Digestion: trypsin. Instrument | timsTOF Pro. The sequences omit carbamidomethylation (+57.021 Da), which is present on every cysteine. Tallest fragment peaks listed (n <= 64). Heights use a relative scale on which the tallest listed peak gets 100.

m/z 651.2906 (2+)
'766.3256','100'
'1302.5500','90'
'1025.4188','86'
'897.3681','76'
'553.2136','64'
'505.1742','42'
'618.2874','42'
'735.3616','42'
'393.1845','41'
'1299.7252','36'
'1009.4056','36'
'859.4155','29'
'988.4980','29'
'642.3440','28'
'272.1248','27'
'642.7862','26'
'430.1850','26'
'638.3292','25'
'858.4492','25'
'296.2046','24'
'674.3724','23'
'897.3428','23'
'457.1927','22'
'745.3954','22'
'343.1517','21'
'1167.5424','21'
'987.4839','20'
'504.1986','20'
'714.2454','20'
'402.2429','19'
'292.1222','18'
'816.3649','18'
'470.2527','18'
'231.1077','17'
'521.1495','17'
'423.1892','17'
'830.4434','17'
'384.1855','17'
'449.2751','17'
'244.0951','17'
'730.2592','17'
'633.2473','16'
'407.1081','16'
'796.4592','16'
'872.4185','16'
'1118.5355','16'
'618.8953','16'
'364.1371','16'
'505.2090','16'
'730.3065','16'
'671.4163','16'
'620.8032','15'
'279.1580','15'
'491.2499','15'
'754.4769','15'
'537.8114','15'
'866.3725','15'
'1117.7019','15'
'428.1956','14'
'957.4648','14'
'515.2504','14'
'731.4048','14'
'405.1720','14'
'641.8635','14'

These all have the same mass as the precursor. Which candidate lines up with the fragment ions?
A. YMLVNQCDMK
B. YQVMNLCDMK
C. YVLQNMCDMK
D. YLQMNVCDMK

D, namely YLQMNVCDMK. In terms of matched b and y ions, the counts are 2 for A, 2 for B, 2 for C and 5 for D.

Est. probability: 99%
Explained peaks:
- 393.1845: y3
- 407.1081: internal-CDM
- 553.2136: y4
- 766.3256: y6
- 897.3681: y7
- 1025.4188: y8